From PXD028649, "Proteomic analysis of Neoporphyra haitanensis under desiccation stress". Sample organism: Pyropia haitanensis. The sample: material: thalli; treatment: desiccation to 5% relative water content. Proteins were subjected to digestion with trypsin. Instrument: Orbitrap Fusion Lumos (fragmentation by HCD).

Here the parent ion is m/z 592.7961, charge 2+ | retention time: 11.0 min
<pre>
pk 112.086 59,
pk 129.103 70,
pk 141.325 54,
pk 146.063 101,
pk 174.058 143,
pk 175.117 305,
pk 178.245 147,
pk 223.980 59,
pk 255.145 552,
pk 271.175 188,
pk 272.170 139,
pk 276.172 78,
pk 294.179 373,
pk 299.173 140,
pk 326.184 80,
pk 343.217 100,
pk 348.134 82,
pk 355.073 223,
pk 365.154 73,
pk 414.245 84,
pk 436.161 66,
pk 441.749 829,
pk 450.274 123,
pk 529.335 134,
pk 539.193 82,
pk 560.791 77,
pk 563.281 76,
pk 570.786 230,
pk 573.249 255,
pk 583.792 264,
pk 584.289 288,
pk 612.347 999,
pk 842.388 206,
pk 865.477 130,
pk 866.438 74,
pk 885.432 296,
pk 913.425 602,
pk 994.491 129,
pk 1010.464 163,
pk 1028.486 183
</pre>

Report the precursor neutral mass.
Result 1183.578 Da; calc: (m/z − 1.00728) × 2.

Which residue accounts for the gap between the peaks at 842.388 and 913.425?
The distance between the peaks is 71.037, which fits the residue mass of alanine (A), 71.037.

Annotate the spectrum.
612.347 y6
441.749 y8(2+)
913.425 b8
255.145 y2-NH3
175.117 y1
584.289 precursor-NH3(2+)
583.792 precursor-H2O(2+)
573.249 b4
842.388 b7
1010.464 b9
174.058 b1
272.170 y2
865.477 y8-NH3
994.491 y9-NH3
146.063 a1
414.245 y4
326.184 y3-NH3
112.086 R-NH3 immonium

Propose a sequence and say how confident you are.
* (+42.01)-MENRPTAAPR - 0.99

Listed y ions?
y1, y2, y4, y6 and y8.

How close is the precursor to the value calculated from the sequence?
That is an error of +0.7 ppm, since the calculated m/z is 592.7957.

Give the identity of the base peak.
m/z 612.347: y6, the last 6 residues (PTAAPR), charge 1+.

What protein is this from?
Uncharacterized protein (I4F81_001742, A0ACC3BN16, Pyropia yezoensis), residues 1 to 10.